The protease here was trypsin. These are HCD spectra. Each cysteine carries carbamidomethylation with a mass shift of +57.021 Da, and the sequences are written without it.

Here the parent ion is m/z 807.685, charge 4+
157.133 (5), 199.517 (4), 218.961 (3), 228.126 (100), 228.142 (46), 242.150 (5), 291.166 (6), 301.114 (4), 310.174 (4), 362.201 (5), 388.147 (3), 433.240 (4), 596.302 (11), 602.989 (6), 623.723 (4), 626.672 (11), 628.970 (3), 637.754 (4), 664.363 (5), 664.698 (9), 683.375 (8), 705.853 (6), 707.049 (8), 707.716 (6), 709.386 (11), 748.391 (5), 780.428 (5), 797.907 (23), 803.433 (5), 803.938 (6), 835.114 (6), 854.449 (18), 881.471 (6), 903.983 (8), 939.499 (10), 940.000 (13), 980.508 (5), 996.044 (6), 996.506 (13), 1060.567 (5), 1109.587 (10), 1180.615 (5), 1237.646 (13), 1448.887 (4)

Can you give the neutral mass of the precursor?
3226.711 Da, obtained as 4 × (m/z − 1.00728).

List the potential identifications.
1) NGESVKLHLETDSLALVALGALDTALYAAGSK [99%]

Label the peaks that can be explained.
291.166 -> y3, 362.201 -> y4, 433.240 -> y5, 596.302 -> y6, 709.386 -> y7, 780.428 -> y8, 881.471 -> y9, 996.506 -> y10, 1109.587 -> y11, 1180.615 -> y12, 1237.646 -> y13, 301.114 -> b3, 388.147 -> b4, 705.853 -> b13++, 797.907 -> b15++, 854.449 -> b16++, 903.983 -> b17++, 602.989 -> b17+++, 939.499 -> b18++, 626.672 -> b18+++, 996.044 -> b19++, 664.363 -> b19+++, 683.375 -> b20+++, 707.049 -> b21+++, 803.433 -> p-NH3++++, 242.150 -> internal ALG, 664.698 -> b19+++ 13C, 940.000 -> b18++ 13C